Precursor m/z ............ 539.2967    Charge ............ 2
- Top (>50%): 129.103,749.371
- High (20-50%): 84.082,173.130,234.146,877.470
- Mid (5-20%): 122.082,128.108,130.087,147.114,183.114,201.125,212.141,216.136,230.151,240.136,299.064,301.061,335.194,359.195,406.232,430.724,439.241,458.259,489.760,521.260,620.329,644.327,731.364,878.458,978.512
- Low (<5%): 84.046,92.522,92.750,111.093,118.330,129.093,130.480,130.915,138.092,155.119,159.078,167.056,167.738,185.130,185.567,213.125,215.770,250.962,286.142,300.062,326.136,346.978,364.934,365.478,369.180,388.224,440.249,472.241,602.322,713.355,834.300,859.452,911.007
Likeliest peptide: VTKEVDATSK
Confidence in the match: 99%
Mods: none
Molecular formula: C45H80N12O18
Calculated mass: 1076.5714 Da
Precursor error: +6.9 ppm
Matched intensity: 81%
Bond coverage: 9 of 9
Protein match: Craniofacial development protein 1 (CFDP1, Q9UEE9)
Organism: Homo sapiens
Observed mass: 1076.579 Da
Fragment assignments: y1 147.114; y2 234.146; y3 335.194; y4 406.232; y5 521.260; y6 620.329; y7 749.371; y8 877.470; y8++ 439.241; y9 978.512; y9++ 489.760; b2 201.125; b4 458.259; y1-H2O 129.103; y1-NH3 130.087; y2-H2O 216.136; y4-H2O 388.224; y6-H2O 602.322; y7-H2O 731.364; y8-H2O 859.452; y8-NH3++ 430.724; b2-H2O 183.114; b4-H2O 440.249; a2 173.130; internal TK-H2O 212.141; internal TK 230.151; internal VDA 286.142; internal TKE 359.195; internal KEVD 472.241; Imm-E-H2O 84.046; Imm-K-NH3 84.082

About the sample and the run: Sample source (organism): Homo sapiens. The sample: method: trypsin digestion; ptm analysed: acetylation. Digestion: trypsin. The fragments were produced by HCD.